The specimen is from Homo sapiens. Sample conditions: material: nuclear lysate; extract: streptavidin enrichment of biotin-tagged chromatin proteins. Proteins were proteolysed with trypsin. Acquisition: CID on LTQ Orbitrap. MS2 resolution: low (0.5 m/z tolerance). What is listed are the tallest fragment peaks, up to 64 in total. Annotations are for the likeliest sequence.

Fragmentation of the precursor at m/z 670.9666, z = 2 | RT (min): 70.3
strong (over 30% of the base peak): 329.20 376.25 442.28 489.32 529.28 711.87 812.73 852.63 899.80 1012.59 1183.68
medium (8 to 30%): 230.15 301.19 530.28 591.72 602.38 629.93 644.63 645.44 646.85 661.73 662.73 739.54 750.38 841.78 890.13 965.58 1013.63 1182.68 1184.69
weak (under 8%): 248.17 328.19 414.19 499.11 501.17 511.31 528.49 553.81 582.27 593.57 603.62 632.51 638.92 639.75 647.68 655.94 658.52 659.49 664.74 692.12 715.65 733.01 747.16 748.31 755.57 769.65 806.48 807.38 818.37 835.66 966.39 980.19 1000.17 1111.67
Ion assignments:
mz,ion
376.25,y1
489.32,y2
602.38,y3
812.73,y5
899.80,y6
1012.59,y7
329.20,b1
442.28,b2
529.28,b3
739.54,b5
852.63,b6
965.58,b7
511.31,b3-H2O
301.19,a1
661.73,precursor-H2O²⁺
530.28,b3 13C
966.39,b7 13C
1013.63,y7 13C
Proposed sequence: (+229.16)-VLSPLIIK(+229.16) (very high)
Mods: a TMT 6/10/11-plex tag on the N-terminus and a TMT 6/10/11-plex tag on K8; Chemical formula: C59[13C]8H119N11[15N]2O14; Theoretical neutral mass: 1339.9209 Da; Precursor mass error: -1.6 ppm; Cleavages seen: 6 of 7; Taxon: Homo sapiens; Residues whose order the peaks leave open: P4-L5